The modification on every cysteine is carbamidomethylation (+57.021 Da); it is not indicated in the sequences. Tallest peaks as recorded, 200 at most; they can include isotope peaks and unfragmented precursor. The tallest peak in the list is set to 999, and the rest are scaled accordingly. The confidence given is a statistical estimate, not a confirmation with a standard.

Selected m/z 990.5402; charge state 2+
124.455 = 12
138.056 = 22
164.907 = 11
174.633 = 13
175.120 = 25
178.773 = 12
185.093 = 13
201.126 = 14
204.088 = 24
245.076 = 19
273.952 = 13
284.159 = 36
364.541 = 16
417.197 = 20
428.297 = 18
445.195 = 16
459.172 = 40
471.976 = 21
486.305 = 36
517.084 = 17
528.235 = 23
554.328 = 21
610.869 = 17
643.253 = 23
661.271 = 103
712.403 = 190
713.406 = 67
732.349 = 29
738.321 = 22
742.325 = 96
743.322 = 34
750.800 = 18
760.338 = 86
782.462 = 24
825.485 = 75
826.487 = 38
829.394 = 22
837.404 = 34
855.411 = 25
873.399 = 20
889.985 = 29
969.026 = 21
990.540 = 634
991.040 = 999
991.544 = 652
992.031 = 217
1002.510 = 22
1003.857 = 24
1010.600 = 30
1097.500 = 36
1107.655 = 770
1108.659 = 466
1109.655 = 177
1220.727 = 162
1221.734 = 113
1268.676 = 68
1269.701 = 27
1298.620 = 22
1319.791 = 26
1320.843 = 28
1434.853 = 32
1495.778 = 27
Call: TTVDEDVLPGKLPETPLR
P(correct): 0.99
Mods: none
Calculated mass: 1979.0575 Da
Precursor error: +4.2 ppm
Source protein: Glycoprotein integral membrane protein 1 (GINM1, Q9NU53)
Protein's organism: Homo sapiens
Measured neutral mass: 1979.066 Da
Order not fixed by the main ion series: T1-D4, G10-K11, P13-E14, T15-L17
Peak assignments:
ion	m/z
y1	175.12
y4	486.31
y6	712.40
y7	825.49
y9	1010.60
y10	1107.66
y10^2	554.33
y11	1220.73
y11^2	610.87
y12	1319.79
y13	1434.85
b4	417.20
b6	661.27
b7	760.34
b12	1268.68
b2-18	185.09
b3-18	284.16
b5-18	528.24
b6-18	643.25
b7-18	742.33
b8-18	855.41
p^2	990.54
internal TV	201.13
internal DE	245.08
internal TVDE	445.20
internal VDED	459.17
y6 13C	713.41
b7-18 13C	743.32
y7 13C	826.49
p^2 13C	991.04
p^2 13C2	991.54
y10 13C	1108.66
y10 13C2	1109.66
y11 13C	1221.73

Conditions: The sample comes from Homo sapiens. MS2 fragmentation method: HCD.